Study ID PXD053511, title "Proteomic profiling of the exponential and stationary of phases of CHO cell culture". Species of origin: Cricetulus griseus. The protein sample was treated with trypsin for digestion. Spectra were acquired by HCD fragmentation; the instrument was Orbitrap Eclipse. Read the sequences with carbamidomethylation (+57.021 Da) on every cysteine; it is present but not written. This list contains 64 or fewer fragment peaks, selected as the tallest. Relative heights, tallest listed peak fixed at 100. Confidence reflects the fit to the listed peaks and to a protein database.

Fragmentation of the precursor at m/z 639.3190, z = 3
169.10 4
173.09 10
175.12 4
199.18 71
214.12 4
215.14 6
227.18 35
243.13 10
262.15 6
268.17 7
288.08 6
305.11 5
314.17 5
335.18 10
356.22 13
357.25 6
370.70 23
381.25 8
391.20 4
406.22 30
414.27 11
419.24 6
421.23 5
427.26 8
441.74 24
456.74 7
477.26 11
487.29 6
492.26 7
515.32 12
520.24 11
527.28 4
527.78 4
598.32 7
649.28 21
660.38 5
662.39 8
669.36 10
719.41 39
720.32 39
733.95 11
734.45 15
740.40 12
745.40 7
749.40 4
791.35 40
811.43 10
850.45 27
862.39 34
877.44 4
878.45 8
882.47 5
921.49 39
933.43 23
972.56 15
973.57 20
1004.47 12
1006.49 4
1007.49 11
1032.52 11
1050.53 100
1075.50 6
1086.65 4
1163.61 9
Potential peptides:
1. TAPSAVTAAAAAAAAAEEESR	99%
Modifications: none; Chemical formula: C78H130N24O32; Share of listed intensity explained: 23%; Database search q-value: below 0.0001; Measured neutral mass: 1914.935 Da
Explained peaks: 175.12 y1 | 262.15 y2 | 391.20 y3 | 520.24 y4 | 649.28 y5 | 720.32 y6 | 791.35 y7 | 862.39 y8 | 933.43 y9 | 1004.47 y10 | 1075.50 y11 | 173.09 b2 | 527.28 b6 | 214.12 AAA internal
Probably co-isolated: IIEAMGFTGPLK (2+), giving 227.18 b2 | 356.22 b3 | 357.25 y3 | 414.27 y4 | 427.26 b4 | 515.32 y5 | 662.39 y6 | 719.41 y7 | 850.45 y8 | 921.49 y9 | 1050.53 y10 | 1163.61 y11